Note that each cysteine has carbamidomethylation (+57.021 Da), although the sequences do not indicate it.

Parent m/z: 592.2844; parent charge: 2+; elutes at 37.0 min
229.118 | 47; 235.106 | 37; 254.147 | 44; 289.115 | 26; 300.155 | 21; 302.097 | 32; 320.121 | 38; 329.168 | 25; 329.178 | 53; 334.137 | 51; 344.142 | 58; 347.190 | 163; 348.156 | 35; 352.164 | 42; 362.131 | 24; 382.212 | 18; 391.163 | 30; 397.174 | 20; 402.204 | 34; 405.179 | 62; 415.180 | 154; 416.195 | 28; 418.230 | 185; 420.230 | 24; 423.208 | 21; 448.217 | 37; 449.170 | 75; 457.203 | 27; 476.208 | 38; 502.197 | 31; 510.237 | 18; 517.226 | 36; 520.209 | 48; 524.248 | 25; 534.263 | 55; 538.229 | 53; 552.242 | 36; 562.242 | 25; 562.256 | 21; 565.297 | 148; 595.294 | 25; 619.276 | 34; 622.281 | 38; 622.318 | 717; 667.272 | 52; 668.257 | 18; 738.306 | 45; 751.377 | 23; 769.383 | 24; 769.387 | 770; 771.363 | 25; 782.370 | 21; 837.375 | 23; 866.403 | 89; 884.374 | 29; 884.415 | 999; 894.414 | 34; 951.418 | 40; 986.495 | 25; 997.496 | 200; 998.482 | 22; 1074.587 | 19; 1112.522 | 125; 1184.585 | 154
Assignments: y_3 +EAK at 347.190, y_4 +A at 418.230, y_5 +F at 565.297, y_6 +G at 622.318, y_7 +F at 769.387, y_8 +D at 884.415, y_9 +I at 997.496, y_10 +D at 1112.522, b_3 +ADI at 300.155, b_4 +D at 415.180, b_5 +F at 562.256, b_6 +G at 619.276, b_8 +FA at 837.375, y_3-18 at 329.178, y_7-18 at 751.377, y_8-18 at 866.403, b_4-18 at 397.174, int(DI) at 229.118, int(DFG) at 320.121, int(DID) at 344.142, int(FAE) at 348.156, int(FGF) at 352.164, int(GFAE) at 405.179
Best hit: ADIDFGFAEAK - 99%
Formula: C54H78N12O18; Calculated monoisotopic mass: 1182.5557 Da; Share of listed intensity explained: 73%; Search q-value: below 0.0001; From protein: Small ribosomal subunit protein uS3 (rpsC, B8H4E0); Location: 180-190; Protein's organism: Caulobacter vibrioides; Measured neutral mass: 1182.554 Da; Residues the ladder does not order: E9-K11

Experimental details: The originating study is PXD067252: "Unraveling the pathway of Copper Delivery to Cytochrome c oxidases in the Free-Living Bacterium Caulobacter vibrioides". The sample was obtained from Caulobacter vibrioides NA1000. Sample details: strain: NA1000; material: whole cells. Digest: trypsin. Spectrometer: timsTOF Pro.